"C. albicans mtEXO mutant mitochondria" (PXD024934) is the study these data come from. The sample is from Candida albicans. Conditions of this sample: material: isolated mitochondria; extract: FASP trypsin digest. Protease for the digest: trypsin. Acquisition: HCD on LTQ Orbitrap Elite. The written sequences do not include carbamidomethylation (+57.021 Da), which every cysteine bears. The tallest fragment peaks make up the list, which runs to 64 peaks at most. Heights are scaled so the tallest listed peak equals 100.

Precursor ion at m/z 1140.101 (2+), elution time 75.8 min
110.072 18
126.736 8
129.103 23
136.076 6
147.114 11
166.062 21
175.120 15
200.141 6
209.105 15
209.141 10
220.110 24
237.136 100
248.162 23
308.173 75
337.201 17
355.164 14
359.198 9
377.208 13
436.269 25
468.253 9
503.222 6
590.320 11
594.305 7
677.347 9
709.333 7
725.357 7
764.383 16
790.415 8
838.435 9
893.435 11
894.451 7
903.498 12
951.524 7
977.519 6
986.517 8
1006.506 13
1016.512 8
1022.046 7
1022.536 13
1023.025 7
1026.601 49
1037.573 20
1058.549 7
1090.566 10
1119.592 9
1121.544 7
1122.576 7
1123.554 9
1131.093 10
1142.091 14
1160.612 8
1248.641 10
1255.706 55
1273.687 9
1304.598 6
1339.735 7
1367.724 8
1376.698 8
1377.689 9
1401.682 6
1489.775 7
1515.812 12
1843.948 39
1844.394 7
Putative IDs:
#1 VHAKPEQIQEILESSNVETK: 0.99
Bond coverage: 16 of 19; Species: Candida albicans; Measured neutral mass: 2278.187 Da; Order not shown by the fragments: P5-Q7, N16-V17
Peaks accounted for: {"237.136": "b2", "308.173": "b3", "1255.706": "b11-H2O", "1843.948": "y16", "436.269": "b4", "129.103": "y1-H2O", "248.162": "y2", "110.072": "Imm-H", "337.201": "int HAK", "764.383": "y7", "209.105": "int HA", "355.164": "int PEQ", "1006.506": "y9", "377.208": "y3", "903.498": "b8", "1515.812": "b13", "893.435": "y8", "590.320": "y5", "147.114": "y1", "1248.641": "y11", "1131.093": "precursor-H2O++", "1090.566": "y19++", "209.141": "a2", "359.198": "y3-H2O", "1273.687": "b11", "677.347": "y6", "1119.592": "y10", "1376.698": "y12", "790.415": "b7", "1160.612": "b10", "986.517": "y17++", "1016.512": "b18++", "1489.775": "y13", "1022.046": "y18++", "1058.549": "b19-NH3++", "977.519": "y17-H2O++", "200.141": "int AK"}